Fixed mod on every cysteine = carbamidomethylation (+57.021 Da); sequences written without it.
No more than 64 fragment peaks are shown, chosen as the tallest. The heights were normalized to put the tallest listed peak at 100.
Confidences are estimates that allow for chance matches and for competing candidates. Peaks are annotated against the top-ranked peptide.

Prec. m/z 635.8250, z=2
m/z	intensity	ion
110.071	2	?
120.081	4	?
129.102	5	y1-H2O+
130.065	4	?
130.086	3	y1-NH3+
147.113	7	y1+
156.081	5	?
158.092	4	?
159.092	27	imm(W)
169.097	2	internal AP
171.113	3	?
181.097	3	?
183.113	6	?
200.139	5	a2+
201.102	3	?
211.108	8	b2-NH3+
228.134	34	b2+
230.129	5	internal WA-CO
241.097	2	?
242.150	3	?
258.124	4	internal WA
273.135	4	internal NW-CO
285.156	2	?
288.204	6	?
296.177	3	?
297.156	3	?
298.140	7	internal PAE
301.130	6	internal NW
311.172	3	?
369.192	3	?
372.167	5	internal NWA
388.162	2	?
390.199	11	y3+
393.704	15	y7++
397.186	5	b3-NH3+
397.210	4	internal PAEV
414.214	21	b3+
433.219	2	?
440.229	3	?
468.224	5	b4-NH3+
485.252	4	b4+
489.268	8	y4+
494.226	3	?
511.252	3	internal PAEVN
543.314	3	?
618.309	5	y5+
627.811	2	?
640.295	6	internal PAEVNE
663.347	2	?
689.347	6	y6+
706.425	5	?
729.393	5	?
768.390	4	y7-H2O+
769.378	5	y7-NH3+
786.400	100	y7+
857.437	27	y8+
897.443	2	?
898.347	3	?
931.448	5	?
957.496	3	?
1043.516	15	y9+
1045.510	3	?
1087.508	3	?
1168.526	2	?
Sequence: LNWAPAEVNEK (very high)
Calculated monoisotopic mass: 1269.6354 Da; Precursor mass error: +0.1 ppm; Backbone bonds with an ion: 8 of 10; Neutral mass: 1269.635 Da

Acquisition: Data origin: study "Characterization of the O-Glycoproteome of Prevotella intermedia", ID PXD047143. Sample species: Prevotella intermedia ATCC 25611 = DSM 20706. Experimental condition: strain: ATCC 25611. Protein digestion was performed with trypsin. Which instrument? Orbitrap Fusion Lumos.